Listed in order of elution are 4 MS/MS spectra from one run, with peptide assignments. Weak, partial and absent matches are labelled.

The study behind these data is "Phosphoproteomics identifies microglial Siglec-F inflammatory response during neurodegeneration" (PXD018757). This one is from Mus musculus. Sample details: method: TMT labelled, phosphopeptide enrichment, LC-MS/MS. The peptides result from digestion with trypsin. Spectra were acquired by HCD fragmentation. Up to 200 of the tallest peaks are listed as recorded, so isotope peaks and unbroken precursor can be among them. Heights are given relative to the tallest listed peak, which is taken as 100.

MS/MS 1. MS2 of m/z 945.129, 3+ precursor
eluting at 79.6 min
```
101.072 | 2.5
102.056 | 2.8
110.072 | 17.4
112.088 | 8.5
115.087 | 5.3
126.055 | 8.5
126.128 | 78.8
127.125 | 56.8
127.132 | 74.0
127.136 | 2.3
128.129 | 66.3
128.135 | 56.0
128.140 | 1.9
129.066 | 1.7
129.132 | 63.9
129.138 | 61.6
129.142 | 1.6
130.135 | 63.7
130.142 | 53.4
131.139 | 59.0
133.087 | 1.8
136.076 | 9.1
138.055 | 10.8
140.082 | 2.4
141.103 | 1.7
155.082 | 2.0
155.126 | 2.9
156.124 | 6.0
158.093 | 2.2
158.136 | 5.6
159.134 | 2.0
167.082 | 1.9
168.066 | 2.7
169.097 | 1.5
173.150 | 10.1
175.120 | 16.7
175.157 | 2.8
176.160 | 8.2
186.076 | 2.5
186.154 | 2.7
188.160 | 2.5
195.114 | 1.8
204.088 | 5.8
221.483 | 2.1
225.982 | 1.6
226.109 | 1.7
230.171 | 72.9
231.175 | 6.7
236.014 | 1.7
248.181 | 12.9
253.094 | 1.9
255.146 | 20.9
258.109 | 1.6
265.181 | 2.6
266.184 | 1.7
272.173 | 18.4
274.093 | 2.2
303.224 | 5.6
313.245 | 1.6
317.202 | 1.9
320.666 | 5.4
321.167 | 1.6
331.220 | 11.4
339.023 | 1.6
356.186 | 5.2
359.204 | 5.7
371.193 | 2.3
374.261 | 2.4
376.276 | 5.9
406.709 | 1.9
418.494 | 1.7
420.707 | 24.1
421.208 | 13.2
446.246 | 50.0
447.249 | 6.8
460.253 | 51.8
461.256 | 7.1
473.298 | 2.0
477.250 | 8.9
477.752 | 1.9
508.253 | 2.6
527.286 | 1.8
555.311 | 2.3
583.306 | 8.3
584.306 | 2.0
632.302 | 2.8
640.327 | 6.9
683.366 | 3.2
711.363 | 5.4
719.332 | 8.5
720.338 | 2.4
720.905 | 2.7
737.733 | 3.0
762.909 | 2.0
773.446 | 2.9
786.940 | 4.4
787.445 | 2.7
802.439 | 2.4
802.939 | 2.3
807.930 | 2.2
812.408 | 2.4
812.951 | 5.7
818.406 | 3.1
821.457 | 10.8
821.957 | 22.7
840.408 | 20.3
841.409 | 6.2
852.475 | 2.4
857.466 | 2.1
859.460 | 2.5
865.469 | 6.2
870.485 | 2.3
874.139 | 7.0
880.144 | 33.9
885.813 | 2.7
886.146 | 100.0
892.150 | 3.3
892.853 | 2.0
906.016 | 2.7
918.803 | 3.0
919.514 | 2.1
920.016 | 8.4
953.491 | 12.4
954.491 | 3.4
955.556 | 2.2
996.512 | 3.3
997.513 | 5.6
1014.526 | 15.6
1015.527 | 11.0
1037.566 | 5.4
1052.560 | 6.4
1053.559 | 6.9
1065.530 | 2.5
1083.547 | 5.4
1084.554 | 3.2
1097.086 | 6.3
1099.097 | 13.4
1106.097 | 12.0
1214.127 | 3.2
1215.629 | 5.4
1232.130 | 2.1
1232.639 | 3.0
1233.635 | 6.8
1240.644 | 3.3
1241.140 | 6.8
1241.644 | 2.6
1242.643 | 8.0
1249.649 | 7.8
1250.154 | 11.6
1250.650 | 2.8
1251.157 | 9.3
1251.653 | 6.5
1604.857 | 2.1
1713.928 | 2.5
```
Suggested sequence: [TMT6plex]-TDHGAEIVY[Phospho]K[TMT6plex]S[Phospho]PVVSGDTSPR [99%]
Backbone bonds with an ion: 16 of 20
Order not fixed by the main ion series: Y9-S11, P12-V13, G16-D17
Peak assignments:
  101.072 internal-GA-CO
  102.056 immonium E
  110.072 immonium H
  112.088 immonium R-NH3
  126.128 reporter
  127.125 reporter
  127.132 reporter
  127.136 reporter
  128.129 reporter
  128.135 reporter
  128.140 reporter
  129.066 internal-GA
  129.132 reporter
  129.138 reporter
  129.142 reporter
  130.135 reporter
  130.142 reporter
  131.139 reporter
  136.076 immonium Y
  158.093 y1-NH3
  175.120 y1
  230.171 whole tag
  231.175 whole tag M+1
  253.094 internal-DH
  255.146 y2-NH3
  258.109 internal-GAE
  272.173 y2
  303.224 a1
  320.666 b4²⁺
  321.167 b4²⁺ M+1
  331.220 b1
  356.186 b5²⁺
  359.204 y3
  371.193 internal-GAEI
  420.707 b6²⁺
  421.208 b6²⁺ M+1
  446.246 b2
  447.249 b2 M+1
  460.253 y4
  461.256 y4 M+1
  477.250 b7²⁺
  477.752 b7²⁺ M+1
  555.311 a3
  583.306 b3
  584.306 b3 M+1
  632.302 y6
  640.327 b4
  683.366 a5
  711.363 b5
  719.332 y7
  720.338 y7 M+1
  720.905 y12-H3PO4²⁺
  812.408 a6
  818.406 y8
  840.408 b6
  841.409 b6 M+1
  953.491 b7
  954.491 b7 M+1
  996.512 y10-H2O
  1014.526 y10
  1015.527 y10 M+1
  1052.560 b8
  1053.559 b8 M+1
  1083.547 y11-H3PO4
  1084.554 y11-H3PO4 M+1

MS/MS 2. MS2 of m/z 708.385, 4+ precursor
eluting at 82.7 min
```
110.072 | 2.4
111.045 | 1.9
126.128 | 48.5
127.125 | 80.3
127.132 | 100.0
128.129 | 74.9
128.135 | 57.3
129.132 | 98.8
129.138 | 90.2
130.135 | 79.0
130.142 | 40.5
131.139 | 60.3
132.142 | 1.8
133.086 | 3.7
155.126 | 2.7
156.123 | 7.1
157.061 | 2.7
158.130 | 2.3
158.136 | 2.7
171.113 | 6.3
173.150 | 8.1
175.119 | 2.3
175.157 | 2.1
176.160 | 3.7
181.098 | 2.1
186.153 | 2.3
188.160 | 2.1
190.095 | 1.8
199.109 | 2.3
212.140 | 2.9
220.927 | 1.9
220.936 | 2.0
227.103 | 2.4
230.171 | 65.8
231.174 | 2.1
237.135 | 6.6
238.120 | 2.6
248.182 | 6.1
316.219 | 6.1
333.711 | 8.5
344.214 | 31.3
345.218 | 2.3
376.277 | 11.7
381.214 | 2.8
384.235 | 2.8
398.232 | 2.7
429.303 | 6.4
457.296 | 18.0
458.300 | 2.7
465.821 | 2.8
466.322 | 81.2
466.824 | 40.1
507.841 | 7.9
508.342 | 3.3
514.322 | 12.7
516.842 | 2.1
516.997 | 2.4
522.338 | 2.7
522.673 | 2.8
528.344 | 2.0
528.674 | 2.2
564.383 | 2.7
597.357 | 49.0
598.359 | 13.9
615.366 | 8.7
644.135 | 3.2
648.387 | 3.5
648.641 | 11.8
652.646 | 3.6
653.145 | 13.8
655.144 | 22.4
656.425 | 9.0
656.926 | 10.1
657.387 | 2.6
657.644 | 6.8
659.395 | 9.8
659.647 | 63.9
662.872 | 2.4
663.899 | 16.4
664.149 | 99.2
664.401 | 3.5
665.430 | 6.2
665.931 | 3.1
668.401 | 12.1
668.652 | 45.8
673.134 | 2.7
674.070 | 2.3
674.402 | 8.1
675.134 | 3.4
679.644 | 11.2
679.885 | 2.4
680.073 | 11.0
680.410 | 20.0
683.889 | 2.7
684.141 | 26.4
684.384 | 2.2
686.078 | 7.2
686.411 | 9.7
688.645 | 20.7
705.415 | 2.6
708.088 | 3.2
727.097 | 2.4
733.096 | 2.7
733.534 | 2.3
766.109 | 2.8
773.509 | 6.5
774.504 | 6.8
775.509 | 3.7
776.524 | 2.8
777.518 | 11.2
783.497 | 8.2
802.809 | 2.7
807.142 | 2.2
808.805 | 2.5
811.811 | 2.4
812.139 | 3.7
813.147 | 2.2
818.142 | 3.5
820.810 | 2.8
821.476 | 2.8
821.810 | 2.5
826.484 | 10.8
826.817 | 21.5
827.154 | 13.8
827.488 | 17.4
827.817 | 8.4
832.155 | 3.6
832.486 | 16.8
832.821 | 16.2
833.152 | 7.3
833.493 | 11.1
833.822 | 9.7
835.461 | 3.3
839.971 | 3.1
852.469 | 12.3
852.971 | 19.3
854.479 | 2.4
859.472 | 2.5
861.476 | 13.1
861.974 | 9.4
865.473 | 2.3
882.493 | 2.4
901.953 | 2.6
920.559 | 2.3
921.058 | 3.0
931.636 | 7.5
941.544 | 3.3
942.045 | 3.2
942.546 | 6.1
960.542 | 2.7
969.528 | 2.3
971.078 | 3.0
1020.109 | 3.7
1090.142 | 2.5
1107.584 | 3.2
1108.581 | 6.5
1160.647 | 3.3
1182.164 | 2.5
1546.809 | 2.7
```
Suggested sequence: [TMT6plex]-NLGTPTSST[Phospho]PRPSIT[Phospho]PTK[TMT6plex]K[TMT6plex] [35%]; alternatively [TMT6plex]-NLGTPTS[Phospho]STPRPSIT[Phospho]PTK[TMT6plex]K[TMT6plex] [25%]; alternatively [TMT6plex]-NLGTPTSS[Phospho]TPRPSIT[Phospho]PTK[TMT6plex]K[TMT6plex] [20%]; alternatively [TMT6plex]-NLGTPT[Phospho]SSTPRPSIT[Phospho]PTK[TMT6plex]K[TMT6plex] [10%]
Peak assignments, assuming the first:
  126.128 reporter
  127.125 reporter
  127.132 reporter
  128.129 reporter
  128.135 reporter
  129.132 reporter
  129.138 reporter
  130.135 reporter
  130.142 reporter
  131.139 reporter
  132.142 reporter M+1
  230.171 whole tag
  231.174 whole tag M+1
  316.219 a1
  344.214 b1
  345.218 b1 M+1
  376.277 y1
  429.303 a2
  457.296 b2
  458.300 b2 M+1
  466.322 y4²⁺
  466.824 y4²⁺ M+1
  507.841 y5-H3PO4²⁺
  508.342 y5-H3PO4²⁺ M+1
  514.322 b3
  564.383 y6-H3PO4²⁺
  597.357 b4-H2O
  598.359 b4-H2O M+1
  615.366 b4
  656.425 y8-H3PO4²⁺
  656.926 y8-H3PO4²⁺ M+1
  683.889 precursor-H3PO4⁴⁺
  705.415 y8²⁺
  733.534 y2
  882.493 b7-H2O
  931.636 y4
  960.542 y13-H3PO4²⁺
  969.528 b8-H2O
  1108.581 y15²⁺

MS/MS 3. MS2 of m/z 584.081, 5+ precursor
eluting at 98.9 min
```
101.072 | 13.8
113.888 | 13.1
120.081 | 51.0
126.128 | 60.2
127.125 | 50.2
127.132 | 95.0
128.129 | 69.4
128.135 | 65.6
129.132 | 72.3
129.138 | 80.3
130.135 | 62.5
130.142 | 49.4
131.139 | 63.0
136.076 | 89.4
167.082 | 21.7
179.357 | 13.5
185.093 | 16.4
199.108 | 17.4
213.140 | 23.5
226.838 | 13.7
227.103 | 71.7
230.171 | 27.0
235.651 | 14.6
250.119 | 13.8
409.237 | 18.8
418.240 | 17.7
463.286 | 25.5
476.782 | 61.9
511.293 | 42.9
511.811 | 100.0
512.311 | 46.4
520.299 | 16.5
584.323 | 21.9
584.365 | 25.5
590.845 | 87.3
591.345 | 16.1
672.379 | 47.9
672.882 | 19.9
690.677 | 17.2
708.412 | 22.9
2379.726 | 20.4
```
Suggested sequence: [TMT6plex]-TS[Phospho]PC[Carbamidomethyl]QS[Phospho]PTVPEYSAPSLPIRPSR [40%]; alternatively [TMT6plex]-T[Phospho]S[Phospho]PC[Carbamidomethyl]QSPTVPEYSAPSLPIRPSR [5%]; alternatively [TMT6plex]-T[Phospho]SPC[Carbamidomethyl]QS[Phospho]PTVPEYSAPSLPIRPSR [5%]; alternatively [TMT6plex]-TS[Phospho]PC[Carbamidomethyl]QSPT[Phospho]VPEYSAPSLPIRPSR [5%]; alternatively other [45%]
Peak assignments, assuming the first:
  101.072 immonium Q
  126.128 reporter
  127.125 reporter
  127.132 reporter
  128.129 reporter
  128.135 reporter
  129.132 reporter
  129.138 reporter
  130.135 reporter
  130.142 reporter
  131.139 reporter
  136.076 immonium Y
  167.082 internal-PS-H2O
  185.093 internal-PS
  199.108 internal-PT
  227.103 internal-PE
  230.171 whole tag
  463.286 y8²⁺
  511.811 y9²⁺
  512.311 y9²⁺ M+1
  590.845 y11²⁺
  591.345 y11²⁺ M+1
  672.379 y12²⁺
  672.882 y12²⁺ M+1
  708.412 y6-NH3

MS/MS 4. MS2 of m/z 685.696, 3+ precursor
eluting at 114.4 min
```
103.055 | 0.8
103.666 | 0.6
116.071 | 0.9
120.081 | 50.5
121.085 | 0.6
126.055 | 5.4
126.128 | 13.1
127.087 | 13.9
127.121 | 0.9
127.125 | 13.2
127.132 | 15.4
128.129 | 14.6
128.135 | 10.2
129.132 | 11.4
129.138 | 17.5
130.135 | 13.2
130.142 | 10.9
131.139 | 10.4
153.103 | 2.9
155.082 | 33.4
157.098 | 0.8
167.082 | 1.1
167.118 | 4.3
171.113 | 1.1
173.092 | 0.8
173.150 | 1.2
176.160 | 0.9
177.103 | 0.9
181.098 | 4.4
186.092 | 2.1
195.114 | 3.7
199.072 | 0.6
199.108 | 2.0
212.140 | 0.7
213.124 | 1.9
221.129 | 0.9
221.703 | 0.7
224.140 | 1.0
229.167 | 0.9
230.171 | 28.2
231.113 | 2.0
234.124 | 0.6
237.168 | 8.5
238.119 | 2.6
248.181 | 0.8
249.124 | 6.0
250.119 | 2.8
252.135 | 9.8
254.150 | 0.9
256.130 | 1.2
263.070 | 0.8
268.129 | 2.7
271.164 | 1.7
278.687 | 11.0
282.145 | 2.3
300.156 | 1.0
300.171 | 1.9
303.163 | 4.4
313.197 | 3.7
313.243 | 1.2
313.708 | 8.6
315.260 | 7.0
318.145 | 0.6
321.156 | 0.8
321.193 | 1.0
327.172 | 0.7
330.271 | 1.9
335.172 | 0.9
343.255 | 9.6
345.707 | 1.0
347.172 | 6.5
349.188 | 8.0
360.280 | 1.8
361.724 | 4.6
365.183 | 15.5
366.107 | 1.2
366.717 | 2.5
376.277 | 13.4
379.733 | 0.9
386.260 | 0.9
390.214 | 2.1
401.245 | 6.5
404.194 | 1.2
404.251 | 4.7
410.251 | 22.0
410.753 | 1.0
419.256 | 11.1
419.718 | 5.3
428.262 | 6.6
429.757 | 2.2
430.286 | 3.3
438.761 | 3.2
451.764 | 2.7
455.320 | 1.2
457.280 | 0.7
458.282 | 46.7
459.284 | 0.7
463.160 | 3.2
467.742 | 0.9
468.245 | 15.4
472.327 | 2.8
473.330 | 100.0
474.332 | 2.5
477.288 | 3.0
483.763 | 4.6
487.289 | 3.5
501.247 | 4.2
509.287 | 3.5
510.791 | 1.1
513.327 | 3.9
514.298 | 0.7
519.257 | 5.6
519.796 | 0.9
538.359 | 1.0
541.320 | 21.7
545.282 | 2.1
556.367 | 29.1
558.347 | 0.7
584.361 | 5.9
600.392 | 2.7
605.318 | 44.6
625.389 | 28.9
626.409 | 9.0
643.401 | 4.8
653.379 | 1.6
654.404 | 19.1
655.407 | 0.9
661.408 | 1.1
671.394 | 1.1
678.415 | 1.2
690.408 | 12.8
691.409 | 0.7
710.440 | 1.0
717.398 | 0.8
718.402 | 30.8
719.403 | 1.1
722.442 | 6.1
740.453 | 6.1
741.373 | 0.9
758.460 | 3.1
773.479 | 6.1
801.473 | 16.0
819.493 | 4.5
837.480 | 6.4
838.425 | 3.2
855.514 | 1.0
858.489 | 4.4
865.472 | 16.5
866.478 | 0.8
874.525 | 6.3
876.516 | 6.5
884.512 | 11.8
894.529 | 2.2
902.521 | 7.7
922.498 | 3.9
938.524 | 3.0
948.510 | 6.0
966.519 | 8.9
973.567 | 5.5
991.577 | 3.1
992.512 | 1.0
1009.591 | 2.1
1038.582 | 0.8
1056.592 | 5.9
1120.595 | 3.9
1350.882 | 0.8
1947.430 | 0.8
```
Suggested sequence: [TMT6plex]-IDM[Oxidation]IFTPGPPST[Phospho]PK[TMT6plex] [99%]
Backbone bonds with an ion: 12 of 13
Order not fixed by the main ion series: S11-T12
Peak assignments:
  120.081 immonium F
  121.085 immonium F M+1
  126.128 reporter
  127.087 internal-PG-CO
  127.121 reporter
  127.125 reporter
  127.132 reporter
  128.129 reporter
  128.135 reporter
  129.132 reporter
  129.138 reporter
  130.135 reporter
  130.142 reporter
  131.139 reporter
  155.082 internal-PG
  167.118 internal-PP-CO
  171.113 internal-TP-CO
  181.098 internal-TP-H2O
  195.114 internal-PP
  199.108 internal-TP
  221.129 internal-FT-CO
  230.171 whole tag
  231.113 internal-FT-H2O
  237.168 y2²⁺
  238.119 internal-TPG-H2O
  249.124 internal-FT
  252.135 internal-PGP
  256.130 internal-TPG
  263.070 internal-DM[Oxidation]
  278.687 y3-H3PO4²⁺
  282.145 internal-PPS
  315.260 a1
  343.255 b1
  349.188 internal-PGPP
  366.107 internal-PST[Phospho]
  376.277 y1
  419.256 y6-H3PO4²⁺
  419.718 y5²⁺
  430.286 a2
  455.320 y2-H2O
  458.282 b2
  459.284 b2 M+1
  463.160 internal-PPST[Phospho]
  468.245 y6²⁺
  473.330 y2
  474.332 y2 M+1
  541.320 b3-CH4SO
  545.282 y8²⁺
  556.367 y3-H3PO4
  605.318 b3
  643.401 y4-H3PO4
  654.404 b4-CH4SO
  655.407 b4-CH4SO M+1
  690.408 a4
  691.409 a4 M+1
  718.402 b4
  719.403 b4 M+1
  740.453 y5-H3PO4
  741.373 y4
  801.473 b5-CH4SO
  837.480 a5
  838.425 y5
  865.472 b5
  866.478 b5 M+1
  894.529 y7-H3PO4
  902.521 b6-CH4SO
  938.524 a6
  948.510 b6-H2O
  966.519 b6
  991.577 y8-H3PO4
  992.512 y7
  1056.592 b8-CH4SO
  1120.595 b8